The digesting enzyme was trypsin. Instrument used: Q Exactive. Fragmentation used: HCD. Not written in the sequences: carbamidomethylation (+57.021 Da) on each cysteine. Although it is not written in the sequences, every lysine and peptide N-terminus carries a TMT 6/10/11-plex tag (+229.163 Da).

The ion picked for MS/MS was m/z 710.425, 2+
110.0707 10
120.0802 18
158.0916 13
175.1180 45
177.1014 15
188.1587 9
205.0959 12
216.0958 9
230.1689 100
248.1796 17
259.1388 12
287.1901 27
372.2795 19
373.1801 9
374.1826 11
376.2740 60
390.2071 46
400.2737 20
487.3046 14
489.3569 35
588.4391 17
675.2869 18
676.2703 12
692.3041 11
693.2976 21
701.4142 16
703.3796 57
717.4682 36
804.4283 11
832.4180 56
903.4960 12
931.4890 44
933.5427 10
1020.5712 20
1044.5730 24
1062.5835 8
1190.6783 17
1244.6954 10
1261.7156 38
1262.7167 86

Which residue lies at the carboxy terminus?
Lysine, K.

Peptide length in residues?
It contains 9 residues.

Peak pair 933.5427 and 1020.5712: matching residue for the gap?
The separation is 87.0285, consistent with serine (S) at residue mass 87.0320.

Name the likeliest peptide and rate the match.
GLSTDEVLK (confidence 99%)

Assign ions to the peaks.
{"230.1689": "intact tag", "287.1901": "b1+", "372.2795": "a2+", "376.2740": "y1+", "400.2737": "b2+", "487.3046": "b3+", "489.3569": "y2+", "701.4142": "parent-H2O++", "703.3796": "b5+", "717.4682": "y4+", "804.4283": "a6+", "832.4180": "b6+", "903.4960": "a7+", "931.4890": "b7+", "933.5427": "y6+", "1020.5712": "y7+", "1044.5730": "b8+"}

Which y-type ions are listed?
y1, y2, y4, y6 and y7.

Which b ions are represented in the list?
b1, b2, b3, b5, b6, b7 and b8.

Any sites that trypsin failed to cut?
None were missed.